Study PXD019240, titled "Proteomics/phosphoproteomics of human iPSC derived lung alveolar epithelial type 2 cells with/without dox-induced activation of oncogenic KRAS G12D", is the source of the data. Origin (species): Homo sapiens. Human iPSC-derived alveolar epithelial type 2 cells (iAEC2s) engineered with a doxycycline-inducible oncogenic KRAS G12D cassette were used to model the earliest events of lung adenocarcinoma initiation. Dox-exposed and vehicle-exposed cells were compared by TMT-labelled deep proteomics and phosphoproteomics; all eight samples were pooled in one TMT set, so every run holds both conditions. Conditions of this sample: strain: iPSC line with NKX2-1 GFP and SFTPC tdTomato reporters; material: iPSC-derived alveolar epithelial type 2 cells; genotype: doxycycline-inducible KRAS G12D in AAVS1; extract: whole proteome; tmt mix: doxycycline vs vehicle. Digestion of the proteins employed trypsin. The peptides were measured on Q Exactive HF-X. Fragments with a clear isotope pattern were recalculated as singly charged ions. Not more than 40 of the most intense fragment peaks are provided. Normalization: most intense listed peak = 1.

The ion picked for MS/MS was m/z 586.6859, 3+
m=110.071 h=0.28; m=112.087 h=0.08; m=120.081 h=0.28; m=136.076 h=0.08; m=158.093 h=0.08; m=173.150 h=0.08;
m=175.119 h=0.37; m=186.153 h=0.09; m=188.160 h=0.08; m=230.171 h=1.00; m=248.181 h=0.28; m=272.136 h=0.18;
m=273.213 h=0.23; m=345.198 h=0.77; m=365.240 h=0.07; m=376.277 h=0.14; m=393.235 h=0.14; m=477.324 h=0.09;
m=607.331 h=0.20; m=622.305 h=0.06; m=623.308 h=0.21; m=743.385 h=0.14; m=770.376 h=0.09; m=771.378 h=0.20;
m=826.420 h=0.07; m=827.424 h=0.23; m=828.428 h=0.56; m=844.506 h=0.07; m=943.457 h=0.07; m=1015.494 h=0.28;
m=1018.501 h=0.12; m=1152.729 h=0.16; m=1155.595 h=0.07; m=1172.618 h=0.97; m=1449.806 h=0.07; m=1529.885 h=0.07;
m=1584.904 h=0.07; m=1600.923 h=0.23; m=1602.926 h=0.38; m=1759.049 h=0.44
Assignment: [+229.1629]-YVDMSVK[+229.1629]TK[+229.1629]
Probability: 0.90
Chemical formula: C71[13C]12H139N14[15N]3O21S
Error: -0.4 ppm
Intensity explained: 19%
From protein: ATP synthase peripheral stalk subunit OSCP, mitochondrial (ATP5PO, P48047)
Location: 193-201
Taxon: Homo sapiens
Observed mass: 1757.036 Da
Stretches of unproven order: V2-D3, M4-K7
Fragment matches:
mz,ion
136.076,imm. Y
230.171,intact tag
365.240,a(1)
376.277,y(1)
393.235,b(1)
477.324,y(2)
607.331,b(3)